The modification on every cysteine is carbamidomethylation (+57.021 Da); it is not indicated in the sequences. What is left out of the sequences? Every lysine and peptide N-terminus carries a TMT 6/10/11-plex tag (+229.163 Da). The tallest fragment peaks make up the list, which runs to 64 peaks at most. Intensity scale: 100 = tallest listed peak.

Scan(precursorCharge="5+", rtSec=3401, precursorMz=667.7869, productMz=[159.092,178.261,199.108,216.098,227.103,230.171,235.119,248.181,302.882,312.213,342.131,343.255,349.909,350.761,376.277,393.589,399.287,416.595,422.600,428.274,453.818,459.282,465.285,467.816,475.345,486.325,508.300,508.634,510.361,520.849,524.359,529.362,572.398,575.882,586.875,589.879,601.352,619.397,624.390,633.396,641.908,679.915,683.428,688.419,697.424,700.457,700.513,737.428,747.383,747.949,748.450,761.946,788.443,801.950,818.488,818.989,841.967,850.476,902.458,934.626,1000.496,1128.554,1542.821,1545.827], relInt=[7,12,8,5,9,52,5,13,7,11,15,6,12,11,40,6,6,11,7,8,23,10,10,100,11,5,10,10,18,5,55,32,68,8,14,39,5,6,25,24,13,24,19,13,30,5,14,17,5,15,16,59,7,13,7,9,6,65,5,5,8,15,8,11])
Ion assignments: {"376.277": "y1+", "475.345": "y2+", "572.398": "y3+", "700.457": "y4+", "529.362": "y5++", "586.875": "y6++", "679.915": "y7++", "737.428": "y8++", "801.950": "y9++", "850.476": "y10++", "343.255": "b1+", "700.513": "b2+", "350.761": "b2++", "399.287": "b3++", "934.626": "b4+", "467.816": "b4++", "312.213": "b4+++", "524.359": "b5++", "349.909": "b5+++", "589.879": "b6++", "393.589": "b6+++", "633.396": "b7++", "422.600": "b7+++", "697.424": "b8++", "465.285": "b8+++", "761.946": "b9++", "508.300": "b9+++", "818.488": "b10++", "683.428": "y4-NH3+", "520.849": "y5-NH3++", "841.967": "y10-NH3++", "624.390": "b7-H2O++", "688.419": "b8-H2O++", "199.108": "int(PE-CO)", "216.098": "int(SQ)", "227.103": "int(PE)", "235.119": "int(PH)", "342.131": "int(PED)", "486.325": "int(KQ)", "601.352": "int(DKQ)", "1000.496": "int(PEDWDK)", "159.092": "W immonium", "230.171": "intact tag", "508.634": "b9+++ 13C", "818.989": "b10++ 13C"}
Leading candidate: IKPHLMSQELPEDWDKQPVK, probability 99%
Order not shown by the fragments: none

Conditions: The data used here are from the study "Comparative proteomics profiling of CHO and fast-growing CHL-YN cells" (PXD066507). The sample material stems from Cricetulus griseus. RIPA lysis, DTT/iodoacetamide, SP3 cleanup, on-bead trypsin digestion, TMT10plex labelling, pooling, basic reversed-phase fractionation into 24 fractions; nanoLC C18 90 min gradient, Orbitrap Fusion Lumos, data-dependent top-15 HCD MS2. Experimental condition: tmt channels: CHO-K1-IgG cells, CHL-YN-IgG cells, lung tissue (triplicates); fraction: 24. The proteins had been digested by trypsin. Run on Orbitrap Fusion Lumos, fragmented with HCD.